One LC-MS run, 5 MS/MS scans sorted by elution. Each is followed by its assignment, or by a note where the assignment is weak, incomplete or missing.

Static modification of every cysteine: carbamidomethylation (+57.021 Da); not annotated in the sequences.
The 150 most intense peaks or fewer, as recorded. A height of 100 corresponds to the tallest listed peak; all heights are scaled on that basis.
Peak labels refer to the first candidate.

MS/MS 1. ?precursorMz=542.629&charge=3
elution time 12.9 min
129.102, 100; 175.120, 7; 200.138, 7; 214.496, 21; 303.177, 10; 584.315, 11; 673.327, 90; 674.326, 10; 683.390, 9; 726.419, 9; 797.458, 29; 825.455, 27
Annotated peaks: 175.120 (y1); 200.138 (AK internal); 303.177 (y2); 584.315 (b6); 673.327 (y6); 674.326 (y6 M+1); 683.390 (b7); 797.458 (a9); 825.455 (b9)
ID: RAPSTAVAAKPSGEQR
Match confidence: probable, 90%

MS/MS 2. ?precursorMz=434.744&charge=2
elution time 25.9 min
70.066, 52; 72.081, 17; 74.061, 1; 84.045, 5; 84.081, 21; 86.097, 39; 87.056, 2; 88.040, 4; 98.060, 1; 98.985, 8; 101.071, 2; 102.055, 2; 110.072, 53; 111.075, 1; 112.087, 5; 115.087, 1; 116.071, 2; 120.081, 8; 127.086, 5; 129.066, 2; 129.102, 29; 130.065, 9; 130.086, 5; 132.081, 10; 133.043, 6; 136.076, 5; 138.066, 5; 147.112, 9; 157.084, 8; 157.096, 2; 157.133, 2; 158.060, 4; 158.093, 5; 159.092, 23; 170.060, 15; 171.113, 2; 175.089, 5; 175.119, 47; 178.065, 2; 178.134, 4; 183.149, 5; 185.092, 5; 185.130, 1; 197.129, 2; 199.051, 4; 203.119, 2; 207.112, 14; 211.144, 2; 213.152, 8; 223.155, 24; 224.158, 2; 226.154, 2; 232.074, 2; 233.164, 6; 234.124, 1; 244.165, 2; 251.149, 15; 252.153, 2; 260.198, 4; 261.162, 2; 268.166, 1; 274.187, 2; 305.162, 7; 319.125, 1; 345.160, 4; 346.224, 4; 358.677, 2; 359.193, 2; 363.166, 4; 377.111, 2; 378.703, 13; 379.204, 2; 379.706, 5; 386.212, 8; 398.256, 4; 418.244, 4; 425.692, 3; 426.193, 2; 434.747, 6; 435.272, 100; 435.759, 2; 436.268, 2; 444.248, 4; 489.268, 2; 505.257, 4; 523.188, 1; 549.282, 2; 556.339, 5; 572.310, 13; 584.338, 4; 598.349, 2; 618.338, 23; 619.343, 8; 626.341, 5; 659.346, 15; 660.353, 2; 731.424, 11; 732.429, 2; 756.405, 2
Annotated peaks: 72.081 (imm. V); 86.097 (imm. L/I); 110.072 (imm. H); 111.075 (imm. H M+1); 112.087 (imm. R-NH3); 133.043 (imm. C(cam)); 158.093 (y1-NH3); 175.119 (y1); 223.155 (a2); 224.158 (a2 M+1); 251.149 (b2); 252.153 (b2 M+1); 274.187 (y2); 345.160 (LAC internal); 346.224 (b3-H2O); 434.747 (p²⁺); 505.257 (y4); 618.338 (y5); 619.343 (y5 M+1); 731.424 (y6); 732.429 (y6 M+1)
ID: HLLACVR
Match confidence: likely, 80%

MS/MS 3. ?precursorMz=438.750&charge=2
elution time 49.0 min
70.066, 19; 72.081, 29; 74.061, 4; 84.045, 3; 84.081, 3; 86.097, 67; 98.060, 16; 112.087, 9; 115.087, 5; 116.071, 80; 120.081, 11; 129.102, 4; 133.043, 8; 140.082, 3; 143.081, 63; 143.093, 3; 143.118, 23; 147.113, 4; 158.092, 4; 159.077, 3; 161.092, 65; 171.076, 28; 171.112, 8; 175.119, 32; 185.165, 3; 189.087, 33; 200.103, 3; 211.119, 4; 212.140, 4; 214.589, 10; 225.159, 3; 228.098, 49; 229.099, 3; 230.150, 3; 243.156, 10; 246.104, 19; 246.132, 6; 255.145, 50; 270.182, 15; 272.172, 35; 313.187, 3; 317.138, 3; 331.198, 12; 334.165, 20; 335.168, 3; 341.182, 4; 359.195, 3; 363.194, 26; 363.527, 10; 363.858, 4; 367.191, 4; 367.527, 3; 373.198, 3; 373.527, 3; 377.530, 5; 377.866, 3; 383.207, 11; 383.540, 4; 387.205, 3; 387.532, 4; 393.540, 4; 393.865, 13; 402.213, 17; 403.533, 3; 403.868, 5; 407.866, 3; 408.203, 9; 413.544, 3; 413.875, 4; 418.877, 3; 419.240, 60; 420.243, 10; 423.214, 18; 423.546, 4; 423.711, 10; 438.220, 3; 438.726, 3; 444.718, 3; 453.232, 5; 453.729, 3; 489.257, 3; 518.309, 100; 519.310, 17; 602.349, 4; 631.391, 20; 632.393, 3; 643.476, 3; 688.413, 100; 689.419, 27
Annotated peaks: 74.061 (a1); 84.081 (imm. K-NH3); 86.097 (imm. L/I); 112.087 (imm. R-NH3); 143.118 (GL-CO internal); 158.092 (y1-NH3); 161.092 (a2); 171.076 (b2-H2O); 171.112 (GL internal); 175.119 (y1); 189.087 (b2); 228.098 (b3-H2O); 229.099 (b3-H2O M+1); 246.104 (b3); 331.198 (a4); 341.182 (b4-H2O); 359.195 (b4); 518.309 (y4); 519.310 (y4 M+1); 631.391 (y5); 632.393 (y5 M+1); 688.413 (y6); 689.419 (y6 M+1)
ID: TSGLTNKR
Match confidence: unlikely, 25%

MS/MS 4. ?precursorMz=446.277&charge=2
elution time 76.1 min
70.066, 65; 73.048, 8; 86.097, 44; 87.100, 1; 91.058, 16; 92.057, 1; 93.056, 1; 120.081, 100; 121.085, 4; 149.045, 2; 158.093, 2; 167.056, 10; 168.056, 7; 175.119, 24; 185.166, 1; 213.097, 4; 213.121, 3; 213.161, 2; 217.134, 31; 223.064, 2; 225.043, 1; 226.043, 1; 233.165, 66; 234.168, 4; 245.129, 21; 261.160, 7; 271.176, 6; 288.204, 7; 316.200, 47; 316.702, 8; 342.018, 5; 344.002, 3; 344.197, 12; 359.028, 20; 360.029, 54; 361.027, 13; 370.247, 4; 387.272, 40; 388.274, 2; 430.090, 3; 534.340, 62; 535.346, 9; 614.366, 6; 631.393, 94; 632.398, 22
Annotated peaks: 70.066 (imm. P); 86.097 (imm. L/I); 87.100 (imm. L/I M+1); 120.081 (imm. F); 121.085 (imm. F M+1); 158.093 (y1-NH3); 175.119 (y1); 185.166 (VL-CO internal); 213.161 (VL internal); 217.134 (PF-CO internal); 233.165 (a2); 234.168 (a2 M+1); 245.129 (PF internal); 261.160 (b2); 271.176 (y2-NH3); 288.204 (y2); 316.200 (y5²⁺); 316.702 (y5²⁺ M+1); 344.197 (PFV internal); 370.247 (y3-NH3); 387.272 (y3); 388.274 (y3 M+1); 534.340 (y4); 535.346 (y4 M+1); 614.366 (y5-NH3); 631.393 (y5); 632.398 (y5 M+1)
ID: FLPFVLR
Match confidence: probable, 85%

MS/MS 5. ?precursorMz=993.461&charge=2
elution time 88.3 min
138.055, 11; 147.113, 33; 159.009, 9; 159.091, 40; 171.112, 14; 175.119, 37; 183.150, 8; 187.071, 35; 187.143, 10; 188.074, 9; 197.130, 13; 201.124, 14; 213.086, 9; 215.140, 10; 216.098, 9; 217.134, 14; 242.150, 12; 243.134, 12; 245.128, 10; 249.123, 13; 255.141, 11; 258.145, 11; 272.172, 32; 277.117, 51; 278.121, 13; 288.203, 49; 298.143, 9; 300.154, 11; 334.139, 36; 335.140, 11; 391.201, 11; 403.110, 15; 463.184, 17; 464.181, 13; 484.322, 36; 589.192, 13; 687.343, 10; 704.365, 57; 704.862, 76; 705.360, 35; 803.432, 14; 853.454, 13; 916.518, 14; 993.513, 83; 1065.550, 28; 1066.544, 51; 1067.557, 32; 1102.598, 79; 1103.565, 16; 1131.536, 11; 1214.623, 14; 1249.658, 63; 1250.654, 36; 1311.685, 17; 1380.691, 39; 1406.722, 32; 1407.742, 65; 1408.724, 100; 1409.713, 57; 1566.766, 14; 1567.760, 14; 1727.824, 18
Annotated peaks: 159.091 (imm. W); 175.119 (y1); 255.141 (y2-NH3); 272.172 (y2); 300.154 (GEL internal); 334.139 (FGE internal); 335.140 (FGE internal M+1); 403.110 (b3-NH3); 484.322 (y4); 589.192 (b4-NH3); 803.432 (y7); 916.518 (y8); 1102.598 (y10); 1249.658 (y11); 1250.654 (y11 M+1); 1380.691 (y12); 1566.766 (y13); 1567.760 (y13 M+1)
ID: QMCWMFGELGFDVIPR
Match confidence: confident, 99%

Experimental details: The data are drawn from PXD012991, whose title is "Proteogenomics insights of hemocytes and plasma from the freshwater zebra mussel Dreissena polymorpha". The sample was sourced from Dreissena polymorpha. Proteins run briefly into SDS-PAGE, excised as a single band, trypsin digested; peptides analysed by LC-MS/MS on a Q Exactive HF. Digested with trypsin.